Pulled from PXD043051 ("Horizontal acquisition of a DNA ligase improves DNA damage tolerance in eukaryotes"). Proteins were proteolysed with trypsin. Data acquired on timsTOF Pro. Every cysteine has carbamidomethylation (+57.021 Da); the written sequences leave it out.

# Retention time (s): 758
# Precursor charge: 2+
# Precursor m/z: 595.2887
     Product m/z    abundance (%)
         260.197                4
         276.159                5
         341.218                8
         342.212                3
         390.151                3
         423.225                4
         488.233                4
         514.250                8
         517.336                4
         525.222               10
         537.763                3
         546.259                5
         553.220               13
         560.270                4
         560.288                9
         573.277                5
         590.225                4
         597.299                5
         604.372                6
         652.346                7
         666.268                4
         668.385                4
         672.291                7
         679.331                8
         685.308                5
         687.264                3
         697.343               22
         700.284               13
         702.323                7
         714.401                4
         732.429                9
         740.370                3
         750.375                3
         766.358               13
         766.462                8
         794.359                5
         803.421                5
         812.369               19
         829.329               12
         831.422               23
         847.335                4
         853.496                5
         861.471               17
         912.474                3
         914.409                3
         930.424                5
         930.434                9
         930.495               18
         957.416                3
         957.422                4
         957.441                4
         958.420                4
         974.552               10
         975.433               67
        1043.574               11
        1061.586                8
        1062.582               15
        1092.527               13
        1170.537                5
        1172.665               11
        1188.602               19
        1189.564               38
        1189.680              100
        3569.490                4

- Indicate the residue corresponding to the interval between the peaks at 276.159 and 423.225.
  The match is phenylalanine (F): gap 147.066, residue mass 147.068.

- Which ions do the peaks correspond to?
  {"276.159": "y2", "390.151": "int. DHH", "423.225": "y3", "553.220": "int. YDHH", "560.288": "y4", "679.331": "y5-H2O", "697.343": "y5", "794.359": "y6-H2O", "812.369": "y6", "914.409": "b7", "957.422": "y7-H2O", "975.433": "y7", "1189.564": "prec"}

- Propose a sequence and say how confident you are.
  TIYDHHFEK
Confidence: near certain, 99%

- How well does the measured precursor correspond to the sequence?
  The calculated m/z comes out at 595.2855, for an error of +5.4 ppm.

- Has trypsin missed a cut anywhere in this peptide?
  No missed cleavages.